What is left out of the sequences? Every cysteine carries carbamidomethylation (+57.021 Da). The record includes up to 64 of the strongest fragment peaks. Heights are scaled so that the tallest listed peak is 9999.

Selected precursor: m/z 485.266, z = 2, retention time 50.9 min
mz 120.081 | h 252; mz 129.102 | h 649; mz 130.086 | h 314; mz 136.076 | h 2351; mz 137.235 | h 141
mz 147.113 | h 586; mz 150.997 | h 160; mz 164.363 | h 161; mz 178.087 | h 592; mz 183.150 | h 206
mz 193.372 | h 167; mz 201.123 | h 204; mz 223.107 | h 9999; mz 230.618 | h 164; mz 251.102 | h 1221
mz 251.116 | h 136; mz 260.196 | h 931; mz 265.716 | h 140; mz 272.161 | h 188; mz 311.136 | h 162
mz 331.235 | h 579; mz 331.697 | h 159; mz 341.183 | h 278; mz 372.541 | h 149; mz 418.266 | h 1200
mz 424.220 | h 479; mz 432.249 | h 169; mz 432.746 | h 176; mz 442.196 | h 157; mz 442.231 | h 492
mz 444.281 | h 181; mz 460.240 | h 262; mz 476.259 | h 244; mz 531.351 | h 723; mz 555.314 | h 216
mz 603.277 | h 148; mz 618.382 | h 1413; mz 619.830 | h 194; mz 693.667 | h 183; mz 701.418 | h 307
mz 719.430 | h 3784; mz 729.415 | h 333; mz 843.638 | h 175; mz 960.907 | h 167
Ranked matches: {"SYTSISALK": 0.99}
Modifications: none
Elemental formula: C43H72N10O15
Calculated mass: 968.5179 Da
Share of listed intensity explained: 81%
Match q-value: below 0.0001
Precursor neutral mass: 968.517 Da
Fragment ions: {"y1": 147.113, "y2": 260.196, "y3": 331.235, "y4": 418.266, "y5": 531.351, "y6": 618.382, "y7": 719.430, "b2": 251.102, "y1-H2O": 129.102, "y1-NH3": 130.086, "y4-NH3++": 201.123, "y7-H2O": 701.418, "y8-H2O++": 432.746, "a2": 223.107, "p-H2O++": 476.259, "internal ISA": 272.161, "Imm-Y": 136.076}

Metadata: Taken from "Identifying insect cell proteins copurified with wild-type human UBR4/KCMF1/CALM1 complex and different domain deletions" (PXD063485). The biological material was derived from Trichoplusia ni. Experimental condition: strain: High Five cells; material: purified recombinant human UBR4/KCMF1/CALM1 complex with copurified insect proteins; extract: HisTrap affinity and size-exclusion purification. The protease used was trypsin. The instrument in this experiment was Orbitrap Exploris 480; ions were fragmented by HCD.